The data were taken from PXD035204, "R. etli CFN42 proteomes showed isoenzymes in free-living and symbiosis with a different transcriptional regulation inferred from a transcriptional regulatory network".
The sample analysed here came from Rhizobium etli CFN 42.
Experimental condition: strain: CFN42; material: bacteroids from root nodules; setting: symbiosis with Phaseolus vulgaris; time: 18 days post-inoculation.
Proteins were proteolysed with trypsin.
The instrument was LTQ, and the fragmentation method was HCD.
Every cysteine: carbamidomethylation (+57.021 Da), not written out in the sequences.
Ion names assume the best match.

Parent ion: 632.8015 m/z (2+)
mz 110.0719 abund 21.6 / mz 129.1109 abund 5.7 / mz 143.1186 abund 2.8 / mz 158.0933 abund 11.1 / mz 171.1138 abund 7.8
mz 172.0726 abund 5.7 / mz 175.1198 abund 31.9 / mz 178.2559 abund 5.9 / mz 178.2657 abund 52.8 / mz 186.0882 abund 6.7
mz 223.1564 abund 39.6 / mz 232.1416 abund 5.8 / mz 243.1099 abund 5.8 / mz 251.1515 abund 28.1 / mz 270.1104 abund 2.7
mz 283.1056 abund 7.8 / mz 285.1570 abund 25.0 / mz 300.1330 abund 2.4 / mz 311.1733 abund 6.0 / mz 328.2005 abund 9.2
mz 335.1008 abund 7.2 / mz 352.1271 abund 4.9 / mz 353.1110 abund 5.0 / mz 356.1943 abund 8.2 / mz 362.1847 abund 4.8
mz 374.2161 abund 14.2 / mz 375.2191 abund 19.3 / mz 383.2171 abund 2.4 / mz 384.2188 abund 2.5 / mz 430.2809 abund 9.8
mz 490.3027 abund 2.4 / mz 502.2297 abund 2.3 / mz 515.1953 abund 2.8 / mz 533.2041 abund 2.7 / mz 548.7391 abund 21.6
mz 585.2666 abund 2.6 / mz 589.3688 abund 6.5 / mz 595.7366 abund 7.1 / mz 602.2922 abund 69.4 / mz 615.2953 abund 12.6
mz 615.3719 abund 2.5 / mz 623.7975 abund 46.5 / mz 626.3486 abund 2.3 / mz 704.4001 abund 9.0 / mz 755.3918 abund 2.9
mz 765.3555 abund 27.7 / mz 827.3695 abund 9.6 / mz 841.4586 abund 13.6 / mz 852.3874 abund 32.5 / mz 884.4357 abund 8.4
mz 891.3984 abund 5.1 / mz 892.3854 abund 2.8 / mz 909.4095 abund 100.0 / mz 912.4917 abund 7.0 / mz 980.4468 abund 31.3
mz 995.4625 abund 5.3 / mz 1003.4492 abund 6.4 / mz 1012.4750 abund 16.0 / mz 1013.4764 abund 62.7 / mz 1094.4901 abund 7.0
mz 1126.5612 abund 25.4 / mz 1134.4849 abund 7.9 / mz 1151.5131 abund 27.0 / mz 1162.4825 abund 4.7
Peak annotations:
  175.12 y1 +R
  602.29 y5
  765.36 y6 +Y
  852.39 y7 +S
  909.41 y8 +G
  980.45 y9 +A
  1094.49 y10 +N
  1151.51 y11 +G
  171.11 b2 +IG
  285.16 b3 +N
  356.19 b4 +A
  158.09 y1-17
  585.27 y5-17
  891.40 y8-18
  892.39 y8-17
  1134.48 y11-17
  143.12 a2
  328.20 a4
  623.80 precursor-18(2+)
  172.07 GN internal
  186.09 NA internal
  243.11 GNA internal
  300.13 GNAG internal
Ranking:
1. IGNAGSYPNSER: 99%
Mods: none | Elemental formula: C52H81N17O20 | Calculated monoisotopic mass: 1263.5844 Da | Precursor mass error: +3.2 ppm | Intensity explained: 50% | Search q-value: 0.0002 | From protein: Hypothetical conserved protein (RHE_PF00236, Q2JZ60) | Position in protein: 161-172 | Neutral mass: 1263.588 Da | Order taken from the database: P8-E11